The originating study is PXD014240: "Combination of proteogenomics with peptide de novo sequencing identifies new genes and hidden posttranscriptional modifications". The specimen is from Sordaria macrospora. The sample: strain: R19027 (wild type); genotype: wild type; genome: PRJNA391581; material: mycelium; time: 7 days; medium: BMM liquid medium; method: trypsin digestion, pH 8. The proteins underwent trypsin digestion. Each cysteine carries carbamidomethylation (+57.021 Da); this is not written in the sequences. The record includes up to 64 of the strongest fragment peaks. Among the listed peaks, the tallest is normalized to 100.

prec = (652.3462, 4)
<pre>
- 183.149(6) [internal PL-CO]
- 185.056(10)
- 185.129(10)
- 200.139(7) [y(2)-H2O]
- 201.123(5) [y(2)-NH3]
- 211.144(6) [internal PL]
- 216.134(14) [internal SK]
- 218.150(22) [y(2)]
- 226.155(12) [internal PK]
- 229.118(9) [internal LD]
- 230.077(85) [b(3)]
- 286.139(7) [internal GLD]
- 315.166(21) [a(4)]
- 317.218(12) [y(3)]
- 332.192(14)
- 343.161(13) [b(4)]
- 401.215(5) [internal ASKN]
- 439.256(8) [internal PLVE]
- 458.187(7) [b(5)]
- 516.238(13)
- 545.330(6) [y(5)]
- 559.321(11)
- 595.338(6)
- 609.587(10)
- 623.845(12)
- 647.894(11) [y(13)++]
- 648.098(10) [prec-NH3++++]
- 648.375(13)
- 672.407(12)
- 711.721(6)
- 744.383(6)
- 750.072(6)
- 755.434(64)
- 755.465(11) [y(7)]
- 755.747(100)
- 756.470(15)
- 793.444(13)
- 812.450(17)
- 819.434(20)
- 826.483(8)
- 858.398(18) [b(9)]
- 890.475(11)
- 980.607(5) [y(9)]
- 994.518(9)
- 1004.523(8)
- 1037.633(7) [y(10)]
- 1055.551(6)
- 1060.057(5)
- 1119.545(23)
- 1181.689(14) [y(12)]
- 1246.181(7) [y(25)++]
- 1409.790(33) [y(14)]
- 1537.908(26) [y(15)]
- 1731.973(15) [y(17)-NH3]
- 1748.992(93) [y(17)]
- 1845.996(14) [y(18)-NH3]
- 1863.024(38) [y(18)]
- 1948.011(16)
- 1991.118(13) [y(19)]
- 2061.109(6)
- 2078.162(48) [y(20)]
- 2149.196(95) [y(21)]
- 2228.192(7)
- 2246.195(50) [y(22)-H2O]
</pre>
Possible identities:
1) DGGLDASKNPNKDLGSGPKPLVEVAK 90%
Modified residues: none
Bond coverage: 18 of 25
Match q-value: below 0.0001
From protein: Uncharacterized protein (SMACR_05340, A0A8S8ZSR6)
Taxon: Sordaria macrospora
Observed mass: 2605.356 Da
Probable second peptide in the scan: ALDNAM(+15.99)LNIGQK [z=2] - 185.129 b(2), 332.192 y(3), 559.321 y(5), 672.407 y(6), 819.434 y(7), 890.475 y(8), 1004.523 y(9), 1119.545 y(10)